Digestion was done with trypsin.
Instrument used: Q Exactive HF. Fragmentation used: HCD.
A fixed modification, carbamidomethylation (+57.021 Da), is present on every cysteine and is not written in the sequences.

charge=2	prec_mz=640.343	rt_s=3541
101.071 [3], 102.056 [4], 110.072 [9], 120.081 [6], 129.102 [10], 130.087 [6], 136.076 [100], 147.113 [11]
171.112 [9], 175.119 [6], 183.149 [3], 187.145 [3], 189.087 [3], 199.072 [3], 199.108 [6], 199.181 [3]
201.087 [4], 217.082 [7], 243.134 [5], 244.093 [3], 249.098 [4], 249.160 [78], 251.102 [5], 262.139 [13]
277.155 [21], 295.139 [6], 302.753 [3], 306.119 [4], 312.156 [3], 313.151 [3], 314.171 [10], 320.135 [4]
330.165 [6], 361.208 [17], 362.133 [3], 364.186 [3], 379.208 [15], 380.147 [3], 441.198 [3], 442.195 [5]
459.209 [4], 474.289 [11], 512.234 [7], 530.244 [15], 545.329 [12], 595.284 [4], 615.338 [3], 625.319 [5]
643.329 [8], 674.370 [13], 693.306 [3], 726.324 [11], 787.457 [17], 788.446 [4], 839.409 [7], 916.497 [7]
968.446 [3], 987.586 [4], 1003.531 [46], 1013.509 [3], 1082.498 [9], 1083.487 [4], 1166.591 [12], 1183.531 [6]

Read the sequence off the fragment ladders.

The precursor sits at m/z 640.343 with charge 2+, so the neutral mass is 1278.671 Da.

The y series goes from the C-terminus, and its starting value is water plus a proton (19.018):
y1 147.113: +128.095 = K
y2 262.139: +115.026 = D
y3 361.208: +99.069 = V
y4 474.289: +113.081 = L/I
y5 545.329: +71.040 = A
y6 674.370: +129.041 = E
y7 787.457: +113.087 = L/I
y8 916.497: +129.040 = E
y9 1003.531: +87.034 = S
y10 1166.591: +163.060 = Y
End of the y ladder to MH+: 113.09 = L/I

b series, read from the N-terminus, beginning at a proton (1.007):
b2 277.155: +276.148 = a gap that may be L/I + Y (this step gives no order)
b3 364.186: +87.031 = S

It matches IYSELEAIVDK, which is 1278.671 Da by calculation. The ladders do not distinguish L from I.

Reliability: high, 99%
Identified fragments: y1 (147.113), y2 (262.139), y3 (361.208), y4 (474.289), y5 (545.329), y6 (674.370), y7 (787.457), y8 (916.497), y9 (1003.531), y10 (1166.591), b2 (277.155), b3 (364.186), y1-H2O (129.102), y1-NH3 (130.087), a2 (249.160), internal SE-CO (189.087), internal SE-H2O (199.072), internal EA (201.087), internal SE (217.082), internal EL (243.134), internal YS (251.102), internal SEL-H2O (312.156), internal LEA (314.171), internal SEL (330.165), internal YSE-H2O (362.133), internal YSE (380.147), internal SELE (459.209), E immonium (102.056), Y immonium (136.076)